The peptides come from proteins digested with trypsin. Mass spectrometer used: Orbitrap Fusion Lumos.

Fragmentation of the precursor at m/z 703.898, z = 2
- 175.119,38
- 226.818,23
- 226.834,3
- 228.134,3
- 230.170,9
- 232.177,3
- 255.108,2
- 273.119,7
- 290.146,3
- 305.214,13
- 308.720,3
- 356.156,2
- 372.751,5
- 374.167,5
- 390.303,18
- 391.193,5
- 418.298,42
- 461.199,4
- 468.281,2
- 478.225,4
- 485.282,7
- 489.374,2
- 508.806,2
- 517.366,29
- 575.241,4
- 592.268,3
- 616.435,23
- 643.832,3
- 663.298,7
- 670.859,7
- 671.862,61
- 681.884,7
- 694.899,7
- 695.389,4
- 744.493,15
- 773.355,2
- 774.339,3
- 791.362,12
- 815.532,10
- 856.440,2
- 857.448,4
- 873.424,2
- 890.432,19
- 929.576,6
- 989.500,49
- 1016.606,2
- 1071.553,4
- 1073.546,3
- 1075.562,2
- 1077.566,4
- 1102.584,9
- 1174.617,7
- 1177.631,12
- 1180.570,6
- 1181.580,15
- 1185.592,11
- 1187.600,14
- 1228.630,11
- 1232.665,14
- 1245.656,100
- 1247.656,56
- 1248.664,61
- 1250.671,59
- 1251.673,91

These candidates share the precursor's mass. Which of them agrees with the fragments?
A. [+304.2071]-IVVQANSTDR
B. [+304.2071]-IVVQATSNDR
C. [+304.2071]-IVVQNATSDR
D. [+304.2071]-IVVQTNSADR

Answer: A, [+304.2071]-IVVQANSTDR. Matching b and y ions: 16 for A, 13 for B, 13 for C and 11 for D.

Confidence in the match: 99%
Fragment ions: {"y1": 175.119, "y2-NH3": 273.119, "y2": 290.146, "cleaved tag": 305.214, "y3-NH3": 374.167, "a1": 390.303, "y3": 391.193, "b1": 418.298, "y4-NH3": 461.199, "y4": 478.225, "a2": 489.374, "b2": 517.366, "y5-NH3": 575.241, "y5": 592.268, "b3": 616.435, "y6": 663.298, "precursor-H2O++": 694.899, "precursor-NH3++": 695.389, "b4": 744.493, "y7-H2O": 773.355, "y7-NH3": 774.339, "y7": 791.362, "b5": 815.532, "y8": 890.432, "b6": 929.576, "y9": 989.500, "b7": 1016.606}